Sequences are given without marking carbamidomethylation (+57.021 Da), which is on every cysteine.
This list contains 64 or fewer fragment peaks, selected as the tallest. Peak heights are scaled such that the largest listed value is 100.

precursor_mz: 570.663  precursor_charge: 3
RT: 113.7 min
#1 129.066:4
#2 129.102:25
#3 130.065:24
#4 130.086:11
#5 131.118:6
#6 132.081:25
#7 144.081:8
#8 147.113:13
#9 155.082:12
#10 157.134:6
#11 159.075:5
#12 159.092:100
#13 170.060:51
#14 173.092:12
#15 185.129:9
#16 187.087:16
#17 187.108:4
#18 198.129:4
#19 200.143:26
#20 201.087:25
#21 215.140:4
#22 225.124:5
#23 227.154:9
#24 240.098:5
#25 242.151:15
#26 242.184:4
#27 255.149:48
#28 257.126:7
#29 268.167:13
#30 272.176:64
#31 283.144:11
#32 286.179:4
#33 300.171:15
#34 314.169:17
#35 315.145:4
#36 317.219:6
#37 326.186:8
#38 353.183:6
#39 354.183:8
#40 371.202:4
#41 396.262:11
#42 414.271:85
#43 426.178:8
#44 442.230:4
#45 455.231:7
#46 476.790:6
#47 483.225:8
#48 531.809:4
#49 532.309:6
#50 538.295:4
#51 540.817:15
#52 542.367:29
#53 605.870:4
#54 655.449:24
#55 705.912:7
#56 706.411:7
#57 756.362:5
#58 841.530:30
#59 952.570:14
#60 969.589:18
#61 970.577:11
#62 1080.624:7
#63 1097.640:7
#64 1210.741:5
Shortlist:
- WLAELQQWLKPGLK (0.99)
Chemical formula: C83H128N20O19
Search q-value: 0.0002
Source protein: Monocyte differentiation antigen CD14 (CD14, P08571)
Organism: Homo sapiens
Peptide ends: one end was not made by the enzyme
Marked peaks:
#1 129.066:4 [?]
#2 129.102:25 [y1-H2O]
#3 130.065:24 [?]
#4 130.086:11 [y1-NH3]
#5 131.118:6 [?]
#6 132.081:25 [?]
#7 144.081:8 [?]
#8 147.113:13 [y1]
#9 155.082:12 [int PG]
#10 157.134:6 [int LA-CO]
#11 159.075:5 [?]
#12 159.092:100 [imm W]
#13 170.060:51 [?]
#14 173.092:12 [int AE-CO]
#15 185.129:9 [int LA]
#16 187.087:16 [?]
#17 187.108:4 [?]
#18 198.129:4 [?]
#19 200.143:26 [?]
#20 201.087:25 [int AE]
#21 215.140:4 [?]
#22 225.124:5 [?]
#23 227.154:9 [?]
#24 240.098:5 [?]
#25 242.151:15 [int LQ]
#26 242.184:4 [?]
#27 255.149:48 [?]
#28 257.126:7 [int QQ]
#29 268.167:13 [int PGL]
#30 272.176:64 [a2]
#31 283.144:11 [?]
#32 286.179:4 [?]
#33 300.171:15 [b2]
#34 314.169:17 [int LAE]
#35 315.145:4 [int QW]
#36 317.219:6 [y3]
#37 326.186:8 [?]
#38 353.183:6 [?]
#39 354.183:8 [?]
#40 371.202:4 [?]
#41 396.262:11 [y4-H2O]
#42 414.271:85 [y4]
#43 426.178:8 [?]
#44 442.230:4 [int AELQ]
#45 455.231:7 [?]
#46 476.790:6 [y8-NH3 2+]
#47 483.225:8 [?]
#48 531.809:4 [?]
#49 532.309:6 [?]
#50 538.295:4 [?]
#51 540.817:15 [y9-NH3 2+]
#52 542.367:29 [y5]
#53 605.870:4 [y10 2+]
#54 655.449:24 [y6]
#55 705.912:7 [y12 2+]
#56 706.411:7 [y12 2+ isotope]
#57 756.362:5 [?]
#58 841.530:30 [y7]
#59 952.570:14 [y8-NH3]
#60 969.589:18 [y8]
#61 970.577:11 [?]
#62 1080.624:7 [y9-NH3]
#63 1097.640:7 [y9]
#64 1210.741:5 [y10]

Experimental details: Sampled organism(s): Homo sapiens. Sample conditions: material: urine; method: Orbitrap Exploris 480, FAIMS 3 compensation voltages, 180 min gradient. Protease for the digest: trypsin. Note that fragmentation was by HCD.